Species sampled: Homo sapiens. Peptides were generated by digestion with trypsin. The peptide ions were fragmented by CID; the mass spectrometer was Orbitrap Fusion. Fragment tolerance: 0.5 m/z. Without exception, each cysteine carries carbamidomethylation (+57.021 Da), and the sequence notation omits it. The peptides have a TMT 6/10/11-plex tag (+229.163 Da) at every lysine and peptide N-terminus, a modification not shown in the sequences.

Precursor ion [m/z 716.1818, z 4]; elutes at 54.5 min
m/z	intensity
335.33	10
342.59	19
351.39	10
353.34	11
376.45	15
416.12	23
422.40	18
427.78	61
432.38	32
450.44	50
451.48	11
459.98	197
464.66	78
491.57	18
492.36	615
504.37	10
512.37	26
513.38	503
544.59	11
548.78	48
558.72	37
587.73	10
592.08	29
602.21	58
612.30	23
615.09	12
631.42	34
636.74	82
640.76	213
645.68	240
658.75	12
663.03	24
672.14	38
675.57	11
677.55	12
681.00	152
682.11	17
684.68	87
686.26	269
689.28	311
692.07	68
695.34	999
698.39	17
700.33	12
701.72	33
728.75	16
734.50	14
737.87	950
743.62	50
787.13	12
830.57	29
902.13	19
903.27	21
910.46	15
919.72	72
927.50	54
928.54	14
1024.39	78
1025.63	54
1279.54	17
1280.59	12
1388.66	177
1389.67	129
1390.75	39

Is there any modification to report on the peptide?
No, there is none to report.

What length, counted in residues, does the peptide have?
Its length is 19 residues.

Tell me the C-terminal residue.
Lysine (K)

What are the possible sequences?
1. NKPGPYSSVPPPSAPPPKK (99%)

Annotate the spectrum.
y9+++ 459.98
y10+++ 492.36
y8++ 640.76
b8++ 645.68
b9-NH3++ or b9-H2O++ 686.26
y9++ 689.28
b9++ 695.34
y10++ 737.87
b10++ 743.62
b14++ 919.72
y4 927.50
y4 isotope 928.54
b9 1388.66
b9 isotope 1389.67

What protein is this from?
Nucleolar and coiled-body phosphoprotein 1 (NOLC1, Q14978), residues 284 to 302.

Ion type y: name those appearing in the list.
y4, y8, y9 and y10.